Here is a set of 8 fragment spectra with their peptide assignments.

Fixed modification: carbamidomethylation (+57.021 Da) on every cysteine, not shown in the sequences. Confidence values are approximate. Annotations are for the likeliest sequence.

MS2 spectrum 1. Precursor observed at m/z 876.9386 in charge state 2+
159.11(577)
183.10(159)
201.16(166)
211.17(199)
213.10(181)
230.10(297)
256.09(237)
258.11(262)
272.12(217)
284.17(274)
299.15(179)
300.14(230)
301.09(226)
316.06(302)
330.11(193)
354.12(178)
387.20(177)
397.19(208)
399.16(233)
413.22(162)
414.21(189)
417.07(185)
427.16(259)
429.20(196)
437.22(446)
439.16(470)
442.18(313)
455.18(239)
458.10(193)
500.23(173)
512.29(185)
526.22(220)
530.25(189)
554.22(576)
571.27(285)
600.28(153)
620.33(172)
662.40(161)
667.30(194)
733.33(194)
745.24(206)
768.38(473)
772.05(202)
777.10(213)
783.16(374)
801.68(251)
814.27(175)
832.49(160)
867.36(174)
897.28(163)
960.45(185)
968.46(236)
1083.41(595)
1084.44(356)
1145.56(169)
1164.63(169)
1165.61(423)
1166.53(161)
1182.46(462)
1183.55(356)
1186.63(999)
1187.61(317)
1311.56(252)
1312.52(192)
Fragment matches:
439.16	y3
554.22	y4
667.30	y5
768.38	y6
867.36	y7
968.46	y8
1083.41	y9
1182.46	y10
1311.56	y11
256.09	b3
442.18	b4
571.27	b5
258.11	y2-H2O
414.21	a4
159.11	imm(W)
1084.44	y9 isotope
1183.55	y10 isotope
1312.52	y11 isotope
Peptide call: AALWEVDTVTIDYEK (99%)
Elemental formula: C80H121N17O27
Monoisotopic mass: 1751.8618 Da
Backbone bonds with an ion: 10 of 14
Protein match: OpcA protein (Tery_4316, Q10WR3)
Order taken from the database: A1-L3, Y13-K15

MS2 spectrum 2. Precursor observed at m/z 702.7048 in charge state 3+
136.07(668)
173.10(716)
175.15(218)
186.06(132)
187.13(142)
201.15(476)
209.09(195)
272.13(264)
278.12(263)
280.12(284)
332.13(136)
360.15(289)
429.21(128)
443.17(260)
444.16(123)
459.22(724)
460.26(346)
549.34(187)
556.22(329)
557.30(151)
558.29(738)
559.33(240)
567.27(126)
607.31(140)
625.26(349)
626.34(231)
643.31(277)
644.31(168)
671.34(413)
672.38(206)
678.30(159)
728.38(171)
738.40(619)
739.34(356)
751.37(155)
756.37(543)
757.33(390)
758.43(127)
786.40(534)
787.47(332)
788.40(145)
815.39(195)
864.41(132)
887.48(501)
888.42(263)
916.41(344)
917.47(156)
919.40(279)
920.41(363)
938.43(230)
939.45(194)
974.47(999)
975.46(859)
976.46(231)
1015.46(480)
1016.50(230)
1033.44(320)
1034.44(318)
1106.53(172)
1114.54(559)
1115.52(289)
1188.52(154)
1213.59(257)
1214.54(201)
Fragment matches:
175.15	y1
360.15	y3
459.22	y4
558.29	y5
671.34	y6
786.40	y7
887.48	y8
974.47	y9
209.09	b2
280.12	b3
443.17	b4
556.22	b5
643.31	b6
756.37	b7
919.40	b8
1033.44	b9
567.27	b10++
272.13	y2-NH3
625.26	b6-H2O
1015.46	b9-H2O
1114.54	b10-H2O
815.39	b15-H2O++
728.38	a7
136.07	imm(Y)
557.30	b5 isotope
559.33	y5 isotope
672.38	y6 isotope
787.47	y7 isotope
888.42	y8 isotope
1016.50	b9-H2O isotope
1115.52	b10-H2O isotope
Peptide call: AHAYLSLYNVSTDLVVANR (99%)
Elemental formula: C94H148N26O29
Monoisotopic mass: 2105.0906 Da
Backbone bonds with an ion: 16 of 18
Protein match: arsenite-transporting ATPase (Tery_0013, Q11AD6)
Order taken from the database: A1-H2, A17-N18

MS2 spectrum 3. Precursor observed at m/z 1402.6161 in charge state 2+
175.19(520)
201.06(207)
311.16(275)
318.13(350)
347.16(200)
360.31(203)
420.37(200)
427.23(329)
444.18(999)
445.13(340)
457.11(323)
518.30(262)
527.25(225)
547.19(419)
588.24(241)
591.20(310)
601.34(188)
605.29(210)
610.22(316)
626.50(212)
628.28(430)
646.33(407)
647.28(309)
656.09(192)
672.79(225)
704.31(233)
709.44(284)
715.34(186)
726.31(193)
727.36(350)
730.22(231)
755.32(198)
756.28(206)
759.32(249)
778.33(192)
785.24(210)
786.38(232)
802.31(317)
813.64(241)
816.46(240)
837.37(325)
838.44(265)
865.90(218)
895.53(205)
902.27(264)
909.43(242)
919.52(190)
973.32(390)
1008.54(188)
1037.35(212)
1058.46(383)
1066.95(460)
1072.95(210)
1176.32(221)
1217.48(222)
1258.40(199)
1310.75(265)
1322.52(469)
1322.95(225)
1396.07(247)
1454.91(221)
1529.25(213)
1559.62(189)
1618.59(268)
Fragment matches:
347.16	y3
444.18	y4
591.20	y5
837.37	y7
1037.35	y9
756.28	y14++
318.13	b3
518.30	b5
646.33	b7
759.32	b8
427.23	y4-NH3
628.28	b7-H2O
175.19	y1 or a2
445.13	y4 isotope
Peptide call: TTDVTGAIESFTADDGSVAEM(+15.99)VM(+15.99)PGDR (90%)
Elemental formula: C114H182N30O48S2
Monoisotopic mass: 2803.2164 Da
Backbone bonds with an ion: 10 of 26
Protein match: Elongation factor Tu (tuf, Q118Z2)
Order taken from the database: T1-D3, V4-T5, G6-A7, E9-A13, D14-V18, A19-E20, M21-V22, G25-R27

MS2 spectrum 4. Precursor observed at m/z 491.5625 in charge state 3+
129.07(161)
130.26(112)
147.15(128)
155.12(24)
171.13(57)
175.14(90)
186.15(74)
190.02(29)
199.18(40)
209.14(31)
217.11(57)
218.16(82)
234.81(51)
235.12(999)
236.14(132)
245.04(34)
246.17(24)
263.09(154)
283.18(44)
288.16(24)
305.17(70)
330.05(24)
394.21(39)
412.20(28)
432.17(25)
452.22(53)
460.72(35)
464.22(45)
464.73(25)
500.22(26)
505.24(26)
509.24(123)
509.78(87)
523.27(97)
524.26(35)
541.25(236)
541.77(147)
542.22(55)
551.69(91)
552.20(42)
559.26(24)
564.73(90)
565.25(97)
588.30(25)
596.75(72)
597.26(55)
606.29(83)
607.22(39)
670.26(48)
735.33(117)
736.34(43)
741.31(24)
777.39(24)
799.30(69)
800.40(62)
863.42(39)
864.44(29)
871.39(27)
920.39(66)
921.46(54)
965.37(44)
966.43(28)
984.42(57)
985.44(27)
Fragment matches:
147.15	y1
218.16	y2
305.17	y3
452.22	y4
523.27	y5
799.30	y7
464.22	y8++
984.42	y9
541.25	y10++
606.29	y11++
263.09	b2
129.07	y1-H2O
288.16	y3-NH3
505.24	y5-H2O
235.12	a2
524.26	y5 isotope
985.44	y9 isotope
Peptide call: DFEPGKEM(+15.99)AFSAK (99%)
Elemental formula: C65H97N15O22S
Monoisotopic mass: 1471.6653 Da
Backbone bonds with an ion: 10 of 12
Protein match: Trigger factor (tig, Q118P4)
Order taken from the database: D1-F2, E7-M8

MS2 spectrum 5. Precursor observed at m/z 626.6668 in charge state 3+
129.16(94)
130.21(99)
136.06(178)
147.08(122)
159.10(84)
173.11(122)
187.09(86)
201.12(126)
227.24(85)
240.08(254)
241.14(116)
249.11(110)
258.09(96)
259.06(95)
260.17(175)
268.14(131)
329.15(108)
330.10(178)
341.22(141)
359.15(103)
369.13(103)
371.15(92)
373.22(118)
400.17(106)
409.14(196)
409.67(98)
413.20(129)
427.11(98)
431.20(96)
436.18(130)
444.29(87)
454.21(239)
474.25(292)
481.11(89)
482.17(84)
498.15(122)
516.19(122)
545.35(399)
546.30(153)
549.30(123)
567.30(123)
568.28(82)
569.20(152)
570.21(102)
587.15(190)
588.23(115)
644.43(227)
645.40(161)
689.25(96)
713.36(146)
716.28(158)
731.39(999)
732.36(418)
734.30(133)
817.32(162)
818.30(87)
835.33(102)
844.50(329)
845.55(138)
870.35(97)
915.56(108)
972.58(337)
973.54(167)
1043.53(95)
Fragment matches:
147.08	y1
260.17	y2
373.22	y3
187.09	y3++
474.25	y4
545.35	y5
644.43	y6
731.39	y7
844.50	y8
915.56	y9
972.58	y10
1043.53	y11
258.09	b2
516.19	b4
587.15	b5
734.30	b6
835.33	b7
240.08	b2-H2O
369.13	b3-H2O
498.15	b4-H2O
569.20	b5-H2O
716.28	b6-H2O
817.32	b7-H2O
359.15	a3
546.30	y5 isotope
732.36	y7 isotope
845.55	y8 isotope
973.54	y10 isotope
Peptide call: EQEEAFTAGALSVATLLK (99%)
Elemental formula: C83H136N20O29
Monoisotopic mass: 1876.9782 Da
Backbone bonds with an ion: 15 of 17
Protein match: Protein splicing site (Tery_0425, Q119D9)
Order taken from the database: E1-Q2

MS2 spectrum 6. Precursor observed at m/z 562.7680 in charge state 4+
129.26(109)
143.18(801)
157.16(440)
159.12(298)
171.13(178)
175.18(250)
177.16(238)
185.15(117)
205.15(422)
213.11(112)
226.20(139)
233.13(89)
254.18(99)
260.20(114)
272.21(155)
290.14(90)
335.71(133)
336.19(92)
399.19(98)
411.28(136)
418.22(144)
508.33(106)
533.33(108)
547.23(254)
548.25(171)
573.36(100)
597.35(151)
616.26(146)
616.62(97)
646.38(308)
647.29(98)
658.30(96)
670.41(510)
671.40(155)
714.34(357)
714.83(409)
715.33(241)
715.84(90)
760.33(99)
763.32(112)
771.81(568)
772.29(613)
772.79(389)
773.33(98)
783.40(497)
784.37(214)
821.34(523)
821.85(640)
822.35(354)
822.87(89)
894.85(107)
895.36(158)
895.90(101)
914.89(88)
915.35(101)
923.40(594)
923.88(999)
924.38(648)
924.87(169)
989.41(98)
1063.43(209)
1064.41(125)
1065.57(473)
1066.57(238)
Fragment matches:
175.18	y1
290.14	y2
418.22	y3
547.23	y4
646.38	y5
783.40	y6
714.83	y11++
772.29	y12++
821.85	y13++
894.85	y14++
597.35	y14+++
923.88	y15++
616.26	y15+++
171.13	b2
272.21	b3
1065.57	b10
533.33	b10++
157.16	y1-H2O
254.18	b3-H2O
143.18	a2
647.29	y5 isotope
784.37	y6 isotope
1066.57	b10 isotope
Peptide call: GITMGFVDLMREDHVEQDR (99%)
Elemental formula: C94H150N28O32S2
Monoisotopic mass: 2247.0412 Da
Backbone bonds with an ion: 14 of 18
Order taken from the database: G1-I2, L9-M10, R11-D13

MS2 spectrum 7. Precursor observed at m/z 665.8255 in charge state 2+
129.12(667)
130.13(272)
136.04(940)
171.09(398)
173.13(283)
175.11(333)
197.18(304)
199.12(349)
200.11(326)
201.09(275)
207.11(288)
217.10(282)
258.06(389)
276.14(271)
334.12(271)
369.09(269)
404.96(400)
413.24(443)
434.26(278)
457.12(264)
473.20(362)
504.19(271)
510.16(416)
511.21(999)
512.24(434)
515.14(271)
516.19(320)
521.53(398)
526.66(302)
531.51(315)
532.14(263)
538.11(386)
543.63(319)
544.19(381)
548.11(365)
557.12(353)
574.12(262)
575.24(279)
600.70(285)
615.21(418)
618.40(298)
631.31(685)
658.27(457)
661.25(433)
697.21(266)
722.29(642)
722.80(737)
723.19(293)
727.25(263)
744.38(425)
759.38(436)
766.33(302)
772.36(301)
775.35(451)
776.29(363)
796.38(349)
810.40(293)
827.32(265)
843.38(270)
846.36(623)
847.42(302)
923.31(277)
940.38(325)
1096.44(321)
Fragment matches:
175.11	y1
511.21	y5
658.27	y6
759.38	y7
846.36	y8
1096.44	y10
217.10	b2-H2O
207.11	a2
457.12	a4
136.04	imm(Y)
512.24	y5 isotope
847.42	y8 isotope
Peptide call: FSSYSTFPPAAR (90%)
Elemental formula: C62H87N15O18
Monoisotopic mass: 1329.6354 Da
Backbone bonds with an ion: 6 of 11
Protein match: Phenylalanine--tRNA ligase beta subunit (pheT, Q113M0)
Order taken from the database: F1-S2, S3-Y4, P8-A11

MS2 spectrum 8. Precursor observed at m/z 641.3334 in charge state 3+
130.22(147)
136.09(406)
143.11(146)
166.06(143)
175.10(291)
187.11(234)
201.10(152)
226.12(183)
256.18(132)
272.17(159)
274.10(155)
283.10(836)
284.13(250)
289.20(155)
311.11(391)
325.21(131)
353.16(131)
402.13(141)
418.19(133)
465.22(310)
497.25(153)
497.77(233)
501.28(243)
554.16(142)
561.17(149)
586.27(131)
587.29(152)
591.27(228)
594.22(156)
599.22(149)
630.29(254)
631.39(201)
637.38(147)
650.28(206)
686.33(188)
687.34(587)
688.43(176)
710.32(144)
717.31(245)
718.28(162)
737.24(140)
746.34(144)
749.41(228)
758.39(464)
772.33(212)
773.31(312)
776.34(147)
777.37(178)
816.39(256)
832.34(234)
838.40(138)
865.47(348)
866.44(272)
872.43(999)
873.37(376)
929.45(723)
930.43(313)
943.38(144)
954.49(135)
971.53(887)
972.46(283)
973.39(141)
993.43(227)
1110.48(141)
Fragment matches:
175.10	y1
650.28	y5
749.41	y6
993.43	y8
497.25	y8++
554.16	y9++
773.31	y13++
717.31	b6
816.39	b7
929.45	b8
465.22	b8++
587.29	b10++
865.47	b15-H2O++
930.43	b8 isotope
Peptide call: FKTDPQVLPM(+15.99)VSM(+15.99)QLR (90%)
Elemental formula: C84H140N22O25S2
Monoisotopic mass: 1920.9801 Da
Backbone bonds with an ion: 7 of 15
Protein match: Uncharacterized protein (Tery_3924, Q10XR8)
Order taken from the database: F1-T3, D4-Q6, P9-M10, S12-L15

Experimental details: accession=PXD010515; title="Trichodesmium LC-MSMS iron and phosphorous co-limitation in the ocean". In terms of species, the sample is from Trichodesmium erythraeum IMS101. Experimental condition: strain: IMS101. Enzyme: trypsin. These spectra were measured on Orbitrap Fusion. Fragment masses are of low resolution, good to about 0.5 m/z.